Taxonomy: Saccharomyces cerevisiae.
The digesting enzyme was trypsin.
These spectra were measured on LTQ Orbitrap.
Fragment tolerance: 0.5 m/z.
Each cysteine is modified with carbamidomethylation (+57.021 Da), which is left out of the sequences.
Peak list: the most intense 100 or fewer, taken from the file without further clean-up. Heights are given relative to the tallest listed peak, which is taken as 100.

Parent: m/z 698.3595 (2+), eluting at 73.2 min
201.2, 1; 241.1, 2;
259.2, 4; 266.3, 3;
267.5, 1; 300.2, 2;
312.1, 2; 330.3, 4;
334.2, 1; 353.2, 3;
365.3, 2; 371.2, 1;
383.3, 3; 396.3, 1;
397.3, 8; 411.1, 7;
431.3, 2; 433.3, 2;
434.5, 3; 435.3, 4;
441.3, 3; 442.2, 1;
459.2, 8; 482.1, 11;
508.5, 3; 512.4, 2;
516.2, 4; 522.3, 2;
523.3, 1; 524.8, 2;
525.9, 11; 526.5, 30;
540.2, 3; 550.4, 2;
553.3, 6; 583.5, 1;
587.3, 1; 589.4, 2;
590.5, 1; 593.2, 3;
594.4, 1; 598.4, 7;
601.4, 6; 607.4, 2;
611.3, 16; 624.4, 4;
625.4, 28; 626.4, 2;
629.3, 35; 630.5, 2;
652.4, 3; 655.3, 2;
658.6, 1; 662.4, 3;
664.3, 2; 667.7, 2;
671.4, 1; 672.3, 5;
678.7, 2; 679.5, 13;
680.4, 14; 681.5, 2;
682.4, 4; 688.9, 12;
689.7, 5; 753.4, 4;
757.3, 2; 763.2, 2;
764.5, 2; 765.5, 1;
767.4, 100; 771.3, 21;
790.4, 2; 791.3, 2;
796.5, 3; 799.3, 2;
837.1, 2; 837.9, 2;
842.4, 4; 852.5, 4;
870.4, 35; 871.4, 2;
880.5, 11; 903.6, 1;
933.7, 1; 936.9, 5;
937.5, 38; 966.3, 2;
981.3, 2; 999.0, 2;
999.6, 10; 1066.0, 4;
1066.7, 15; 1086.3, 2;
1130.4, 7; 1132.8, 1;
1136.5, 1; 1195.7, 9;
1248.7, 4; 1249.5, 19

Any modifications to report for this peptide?
Yes, record a heavy SILAC label on K13.

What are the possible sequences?
- AEEEGIAAVEMLK[Label:13C(6)] (99%)

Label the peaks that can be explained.
266.3 y2 | 330.3 b3 | 397.3 y3 | 431.3 a4 | 459.2 b4 | 516.2 b5 | 526.5 y4 | 598.4 y11++ | 611.3 b6-H2O | 625.4 y5 | 626.4 y5 isotope | 629.3 b6 | 672.3 a7 | 679.5 y6-NH3 | 682.4 b7-H2O | 753.4 b8-H2O | 767.4 y7 | 771.3 b8 | 842.4 a9 | 852.5 b9-H2O | 870.4 b9 | 871.4 b9 isotope | 880.5 y8 | 937.5 y9 | 999.6 b10 | 1066.7 y10 | 1130.4 b11 | 1195.7 y11